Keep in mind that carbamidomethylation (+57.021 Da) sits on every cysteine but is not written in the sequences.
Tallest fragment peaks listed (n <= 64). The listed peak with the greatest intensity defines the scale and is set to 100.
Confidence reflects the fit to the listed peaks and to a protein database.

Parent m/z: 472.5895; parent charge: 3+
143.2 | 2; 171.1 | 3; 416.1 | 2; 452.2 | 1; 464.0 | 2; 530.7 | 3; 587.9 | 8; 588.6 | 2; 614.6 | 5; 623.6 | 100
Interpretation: AVAN(+0.98)GEVEVKDRK - 55%
Annotated peaks:
143.2 a2
171.1 b2
416.1 y11(3+)
530.7 y9(2+)
587.9 y10(2+)
623.6 y11(2+)

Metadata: Bacteroids purified from nodules, proteins acetone-precipitated, reduced, alkylated, digested with trypsin/Lys-C, spiked with Hi3 Phos B standard; nanoACQUITY UPLC 100 min gradient, LTQ-Orbitrap. Sample conditions: material: root nodule bacteroids. Protein cleavage by trypsin. The measurements used LTQ Orbitrap as the mass spectrometer and CID for fragmentation. Fragment m/z values are accurate only to about 0.5.